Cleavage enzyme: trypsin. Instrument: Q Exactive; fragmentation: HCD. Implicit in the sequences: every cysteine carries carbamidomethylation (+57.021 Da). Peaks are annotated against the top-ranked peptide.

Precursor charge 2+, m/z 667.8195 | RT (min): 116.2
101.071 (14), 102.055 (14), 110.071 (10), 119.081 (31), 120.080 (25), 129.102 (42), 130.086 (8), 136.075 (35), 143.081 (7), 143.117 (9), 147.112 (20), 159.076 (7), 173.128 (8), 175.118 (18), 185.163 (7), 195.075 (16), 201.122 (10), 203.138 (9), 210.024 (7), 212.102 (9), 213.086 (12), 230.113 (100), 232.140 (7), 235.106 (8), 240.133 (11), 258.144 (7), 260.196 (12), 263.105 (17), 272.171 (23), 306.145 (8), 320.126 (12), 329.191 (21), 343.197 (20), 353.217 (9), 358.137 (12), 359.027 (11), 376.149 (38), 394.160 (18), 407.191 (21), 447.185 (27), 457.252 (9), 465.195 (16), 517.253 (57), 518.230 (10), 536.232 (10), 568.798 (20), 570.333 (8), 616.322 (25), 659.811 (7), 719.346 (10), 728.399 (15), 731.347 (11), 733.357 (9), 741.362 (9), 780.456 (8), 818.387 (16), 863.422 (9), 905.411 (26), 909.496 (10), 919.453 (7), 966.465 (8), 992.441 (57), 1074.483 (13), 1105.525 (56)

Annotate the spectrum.
230.113 [b2]; 992.441 [y10]; 1105.525 [y11]; 905.411 [y9]; 616.322 [y6]; 343.197 [b3]; 175.118 [y1]; 818.387 [b8]; 101.071 [immonium Q]; 213.086 [b2-NH3]; 731.347 [y7]; 212.102 [b2-H2O]; 232.140 [y2]

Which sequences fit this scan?
TQLSSSDVPGMGR, probability 99%

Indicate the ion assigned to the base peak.
The ion observed at m/z 230.113 is b2. It represents the first 2 residues (TQ), charge 1+.

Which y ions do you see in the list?
y1, y2, y6, y7, y9, y10 and y11.